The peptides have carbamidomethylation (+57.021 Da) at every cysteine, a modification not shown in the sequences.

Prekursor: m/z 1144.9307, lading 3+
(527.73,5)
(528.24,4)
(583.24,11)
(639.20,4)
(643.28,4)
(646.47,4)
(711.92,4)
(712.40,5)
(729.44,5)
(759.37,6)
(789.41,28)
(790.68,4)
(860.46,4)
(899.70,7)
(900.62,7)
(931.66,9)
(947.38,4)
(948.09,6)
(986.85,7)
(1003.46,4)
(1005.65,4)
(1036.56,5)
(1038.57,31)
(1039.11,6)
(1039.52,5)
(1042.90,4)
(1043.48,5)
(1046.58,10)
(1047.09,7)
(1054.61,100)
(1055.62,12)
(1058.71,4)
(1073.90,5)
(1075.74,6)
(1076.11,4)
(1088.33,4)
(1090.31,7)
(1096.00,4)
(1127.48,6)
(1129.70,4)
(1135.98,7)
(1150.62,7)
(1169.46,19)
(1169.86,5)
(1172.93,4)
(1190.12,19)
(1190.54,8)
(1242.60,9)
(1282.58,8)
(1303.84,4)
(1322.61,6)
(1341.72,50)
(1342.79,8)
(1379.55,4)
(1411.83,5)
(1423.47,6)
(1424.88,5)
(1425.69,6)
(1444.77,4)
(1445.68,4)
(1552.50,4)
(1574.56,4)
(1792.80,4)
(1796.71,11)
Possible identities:
#1 IKEVIPSCDVTVPVLSIGGGELDPPAPSAQSATK - 0.90
Modified residues: only the fixed ones; Elemental formula: C150H250N38O51S; Calculated mass: 3431.7858 Da; Mass error: -4.5 ppm; Intensity explained: 54%; From protein: G domain-containing protein (AB1Y20_004717, A0AB34IX16); Protein positions: 271-304; Observed mass: 3431.770 Da; Residues the ladder does not order: I1-I5, P6-T11, P13-E21, P27-K34
Fragment assignments: 789.41 -> y8; 860.46 -> y9 +A; 1054.61 -> y11 +PP; 527.73 -> y11^2+; 1169.46 -> y12 +D; 1282.58 -> y13 +L; 1046.58 -> y22^2+; 1096.00 -> y23^2+ +V; 1425.69 -> y29^2+; 583.24 -> b5; 1242.60 -> b11; 1341.72 -> b12 +V; 1076.11 -> b21^2+; 1190.12 -> b23^2+ +LD; 1322.61 -> b26^2+ +PPA; 1036.56 -> y11-H2O; 1055.62 -> y11 isotope; 1342.79 -> b12 isotope

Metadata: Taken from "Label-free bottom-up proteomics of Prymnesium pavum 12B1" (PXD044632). The sample material stems from Prymnesium parvum. Sample details: strain: 12B1; material: lyophilized cell pellet; extract: tryptic peptides (urea/SDS lysate). Digestion of the proteins employed trypsin. Note that the data were acquired on Orbitrap Fusion with CID fragmentation. Expect fragment mass errors of up to 0.5 m/z.